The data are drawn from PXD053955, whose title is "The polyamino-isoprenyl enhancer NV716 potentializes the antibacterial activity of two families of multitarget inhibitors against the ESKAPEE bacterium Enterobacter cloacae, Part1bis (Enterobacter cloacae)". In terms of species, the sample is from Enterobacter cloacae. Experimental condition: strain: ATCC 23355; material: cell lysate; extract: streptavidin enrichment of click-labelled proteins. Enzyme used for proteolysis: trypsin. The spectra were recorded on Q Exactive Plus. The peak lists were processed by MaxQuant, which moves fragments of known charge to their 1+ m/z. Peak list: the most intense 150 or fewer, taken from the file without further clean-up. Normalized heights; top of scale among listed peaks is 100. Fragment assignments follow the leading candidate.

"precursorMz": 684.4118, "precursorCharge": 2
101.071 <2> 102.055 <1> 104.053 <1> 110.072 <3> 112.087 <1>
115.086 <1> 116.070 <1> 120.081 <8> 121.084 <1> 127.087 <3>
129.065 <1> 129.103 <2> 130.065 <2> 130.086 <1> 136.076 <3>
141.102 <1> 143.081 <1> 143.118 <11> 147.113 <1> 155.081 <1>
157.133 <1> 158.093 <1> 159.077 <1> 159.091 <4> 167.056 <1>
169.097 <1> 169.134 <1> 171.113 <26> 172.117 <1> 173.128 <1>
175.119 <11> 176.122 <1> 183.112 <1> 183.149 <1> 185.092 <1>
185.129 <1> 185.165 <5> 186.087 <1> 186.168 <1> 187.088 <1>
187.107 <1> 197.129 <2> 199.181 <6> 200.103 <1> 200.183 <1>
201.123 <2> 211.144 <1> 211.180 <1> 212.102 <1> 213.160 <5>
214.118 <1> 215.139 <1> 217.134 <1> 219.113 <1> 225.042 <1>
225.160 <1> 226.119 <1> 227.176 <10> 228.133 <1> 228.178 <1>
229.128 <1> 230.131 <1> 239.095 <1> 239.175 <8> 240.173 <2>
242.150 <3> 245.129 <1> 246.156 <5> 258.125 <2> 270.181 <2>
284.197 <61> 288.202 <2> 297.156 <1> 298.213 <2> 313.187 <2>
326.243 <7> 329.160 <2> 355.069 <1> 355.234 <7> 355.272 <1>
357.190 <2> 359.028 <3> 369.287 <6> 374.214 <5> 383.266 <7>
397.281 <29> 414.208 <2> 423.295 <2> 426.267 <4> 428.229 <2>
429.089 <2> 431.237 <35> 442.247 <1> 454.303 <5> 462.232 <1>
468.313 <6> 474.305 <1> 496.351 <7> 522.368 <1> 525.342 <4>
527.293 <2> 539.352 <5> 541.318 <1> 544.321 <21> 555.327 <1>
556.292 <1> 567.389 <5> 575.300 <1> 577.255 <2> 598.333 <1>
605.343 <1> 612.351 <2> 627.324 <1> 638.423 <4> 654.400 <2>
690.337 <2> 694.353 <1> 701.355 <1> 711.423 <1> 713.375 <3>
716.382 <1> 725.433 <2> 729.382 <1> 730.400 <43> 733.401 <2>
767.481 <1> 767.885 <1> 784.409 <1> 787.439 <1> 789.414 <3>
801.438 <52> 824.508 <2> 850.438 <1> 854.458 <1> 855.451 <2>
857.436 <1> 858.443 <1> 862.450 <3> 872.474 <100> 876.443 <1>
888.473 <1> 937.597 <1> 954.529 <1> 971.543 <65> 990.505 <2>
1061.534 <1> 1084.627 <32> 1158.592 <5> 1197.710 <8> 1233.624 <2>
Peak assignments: 175.119 (y1), 246.156 (y2), 374.214 (y3), 431.237 (y4), 544.321 (y5), 730.400 (y6), 801.438 (y7), 872.474 (y8), 971.543 (y9), 1084.627 (y10), 1197.710 (y11), 171.113 (b2), 284.197 (b3), 397.281 (b4), 496.351 (b5), 567.389 (b6), 638.423 (b7), 824.508 (b8), 158.093 (y1-NH3), 229.128 (y2-NH3), 357.190 (y3-NH3), 414.208 (y4-NH3), 527.293 (y5-NH3), 713.375 (y6-NH3), 784.409 (y7-NH3), 855.451 (y8-NH3), 428.229 (y8-NH3(2+)), 143.118 (a2), 369.287 (a4), 115.086 (int(AA-CO)), 143.081 (int(AA)), 185.165 (int(VI-CO)), 186.087 (int(GQ)), 199.181 (int(IL-CO)), 200.103 (int(QA)), 213.160 (int(VI)), 227.176 (int(IL)), 242.150 (int(VAA)), 258.125 (int(AW)), 326.243 (int(VIL)), 329.160 (int(AAW)), 355.234 (int(LVAA)), 442.247 (int(AAWL)), 101.071 (Imm-Q), 112.087 (Imm-R-NH3), 159.091 (Imm-W), 172.117 (b2 13C), 176.122 (y1 13C), 186.168 (int(VI-CO) 13C), 200.183 (int(IL-CO) 13C), 228.178 (int(IL) 13C)
Likeliest peptide: AVILVAAWLGQAR
How sure: very strong, 99%
Next best: none in contention
Mods: none | Formula: C64H106N18O15 | Precursor mass error: +0.4 ppm | Intensity explained: 80% | Backbone bonds with an ion: 11 of 12 | Protein match: Pantothenate synthetase (panC, A0AB37VJW8) | Neutral mass: 1366.809 Da